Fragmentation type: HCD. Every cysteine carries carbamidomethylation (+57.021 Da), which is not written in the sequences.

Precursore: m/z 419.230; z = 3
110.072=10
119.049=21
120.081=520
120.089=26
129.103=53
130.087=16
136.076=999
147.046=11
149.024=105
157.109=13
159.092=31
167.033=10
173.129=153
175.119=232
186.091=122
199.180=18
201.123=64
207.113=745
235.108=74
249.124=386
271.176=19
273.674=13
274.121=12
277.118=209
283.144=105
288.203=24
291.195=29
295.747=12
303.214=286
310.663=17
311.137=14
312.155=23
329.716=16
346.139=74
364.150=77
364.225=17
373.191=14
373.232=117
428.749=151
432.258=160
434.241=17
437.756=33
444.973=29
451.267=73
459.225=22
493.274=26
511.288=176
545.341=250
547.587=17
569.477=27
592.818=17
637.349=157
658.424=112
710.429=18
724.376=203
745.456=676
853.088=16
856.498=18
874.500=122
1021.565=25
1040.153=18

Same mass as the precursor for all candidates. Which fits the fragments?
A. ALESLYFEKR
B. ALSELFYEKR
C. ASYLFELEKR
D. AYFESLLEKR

AYFESLLEKR, option D. Tally of matched b and y ions: 4 for A, 4 for B, 5 for C and 14 for D.

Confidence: probable, 90%
Matched peaks: 136.076: immonium Y, 207.113: a2, 745.456: y6, 120.081: immonium F, 249.124: FE-28 internal, 303.214: y2, 545.341: y4, 175.119: y1, 277.118: FE internal, 511.288: y8(2+), 432.258: y3, 173.129: SL-28 internal, 428.749: y7-18(2+), 874.500: y7, 373.232: y6(2+), 658.424: y5, 283.144: YF-28 internal, 364.150: FES internal, 235.108: b2, 346.139: FES-18 internal, 201.123: SL internal, 437.756: y7(2+), 1021.565: y8, 592.818: y9(2+), 364.225: y6-18(2+), 329.716: y5(2+), 311.137: YF internal, 157.109: y1-18